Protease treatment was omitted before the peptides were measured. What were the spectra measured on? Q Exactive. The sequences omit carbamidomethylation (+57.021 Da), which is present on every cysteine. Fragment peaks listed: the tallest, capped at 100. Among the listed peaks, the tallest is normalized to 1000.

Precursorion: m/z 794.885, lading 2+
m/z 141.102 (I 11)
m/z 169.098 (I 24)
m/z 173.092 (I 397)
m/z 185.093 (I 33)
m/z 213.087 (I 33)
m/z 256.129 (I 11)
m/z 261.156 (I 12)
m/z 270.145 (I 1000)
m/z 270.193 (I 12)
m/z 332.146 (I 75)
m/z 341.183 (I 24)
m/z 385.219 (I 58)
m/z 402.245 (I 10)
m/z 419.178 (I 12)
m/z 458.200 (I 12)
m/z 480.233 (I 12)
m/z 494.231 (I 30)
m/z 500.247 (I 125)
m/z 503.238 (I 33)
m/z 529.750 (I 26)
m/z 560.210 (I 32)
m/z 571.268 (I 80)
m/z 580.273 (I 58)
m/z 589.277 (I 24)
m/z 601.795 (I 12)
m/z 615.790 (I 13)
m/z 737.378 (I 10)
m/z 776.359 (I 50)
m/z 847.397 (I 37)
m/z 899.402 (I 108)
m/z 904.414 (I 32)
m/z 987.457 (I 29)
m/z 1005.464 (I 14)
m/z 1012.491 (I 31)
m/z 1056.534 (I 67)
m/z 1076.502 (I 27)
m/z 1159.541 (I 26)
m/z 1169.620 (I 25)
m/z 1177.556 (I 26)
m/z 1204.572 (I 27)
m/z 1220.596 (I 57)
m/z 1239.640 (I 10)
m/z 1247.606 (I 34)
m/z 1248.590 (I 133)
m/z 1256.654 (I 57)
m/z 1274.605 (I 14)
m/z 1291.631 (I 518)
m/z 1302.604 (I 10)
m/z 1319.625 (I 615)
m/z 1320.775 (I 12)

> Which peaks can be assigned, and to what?
141.102 AP-CO internal
169.098 AP internal
173.092 y2
270.145 y3
270.193 b2
341.183 y4
385.219 b3
494.231 b9-H2O++
500.247 b4
503.238 b9++
529.750 b10-H2O++
580.273 b11-H2O++
589.277 b11++
615.790 b12-H2O++
776.359 b6
847.397 b7
904.414 b8
987.457 b9-H2O
1005.464 b9
1076.502 b10
1159.541 b11-H2O
1177.556 b11
1220.596 a12
1248.590 b12
1291.631 a13
1302.604 b13-NH3
1319.625 b13

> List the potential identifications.
RLDDFEAGTATAAPPG
Est. probability: 0.99

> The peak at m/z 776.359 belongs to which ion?
The ion at m/z 776.359 is b6, corresponding to the first 6 residues (RLDDFE), charge 1+.

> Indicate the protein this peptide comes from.
FAS-associated death domain protein (Fadd, Q61160, Mus musculus), residues 78 to 93.